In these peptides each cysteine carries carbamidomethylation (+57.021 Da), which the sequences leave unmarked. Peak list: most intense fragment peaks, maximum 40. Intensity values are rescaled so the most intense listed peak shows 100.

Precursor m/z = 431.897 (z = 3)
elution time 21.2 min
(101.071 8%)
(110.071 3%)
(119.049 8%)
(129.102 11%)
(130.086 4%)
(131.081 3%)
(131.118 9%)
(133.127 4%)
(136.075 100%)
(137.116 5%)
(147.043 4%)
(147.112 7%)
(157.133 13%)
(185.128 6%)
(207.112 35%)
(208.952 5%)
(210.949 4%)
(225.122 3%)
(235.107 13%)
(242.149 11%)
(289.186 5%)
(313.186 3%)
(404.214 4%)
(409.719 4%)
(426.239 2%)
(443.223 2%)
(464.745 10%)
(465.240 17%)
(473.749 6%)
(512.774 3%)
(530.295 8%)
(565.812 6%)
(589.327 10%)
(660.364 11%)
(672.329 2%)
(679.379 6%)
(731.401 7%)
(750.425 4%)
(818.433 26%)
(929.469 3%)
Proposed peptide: YALQSAAGKDAAK (prob. 0.99)
Theoretical neutral mass: 1292.6725 Da
Share of listed intensity explained: 83%
Bond coverage: 10 of 12
Precursor neutral mass: 1292.669 Da
Stretches of unproven order: G8-K9
Peak labels:
(101.071 8%) (immonium Q)
(110.071 3%) (?)
(119.049 8%) (?)
(129.102 11%) (y(1)-18)
(130.086 4%) (y(1)-17)
(131.081 3%) (?)
(131.118 9%) (?)
(133.127 4%) (?)
(136.075 100%) (immonium Y)
(137.116 5%) (?)
(147.043 4%) (?)
(147.112 7%) (y(1))
(157.133 13%) (internal-AL-28)
(185.128 6%) (internal-AL)
(207.112 35%) (a(2))
(208.952 5%) (?)
(210.949 4%) (?)
(225.122 3%) (?)
(235.107 13%) (b(2))
(242.149 11%) (internal-LQ)
(289.186 5%) (y(3))
(313.186 3%) (internal-ALQ)
(404.214 4%) (y(4))
(409.719 4%) (y(9)^2)
(426.239 2%) (?)
(443.223 2%) (?)
(464.745 10%) (y(10)-18^2)
(465.240 17%) (y(10)-17^2)
(473.749 6%) (y(10)^2)
(512.774 3%) (?)
(530.295 8%) (y(11)^2)
(565.812 6%) (y(12)^2)
(589.327 10%) (y(6))
(660.364 11%) (y(7))
(672.329 2%) (?)
(679.379 6%) (?)
(731.401 7%) (y(8))
(750.425 4%) (?)
(818.433 26%) (y(9))
(929.469 3%) (y(10)-17)

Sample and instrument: The sample comes from Homo sapiens. Sample conditions: extract: whole proteome; method: triplex SILAC (light/medium/heavy), basic reversed-phase fractionation, Q Exactive; silac mix: light lenalidomide 1 uM, medium lenalidomide 10 uM, heavy DMSO; fraction: 16. enzyme=trypsin. Ions fragmented via HCD.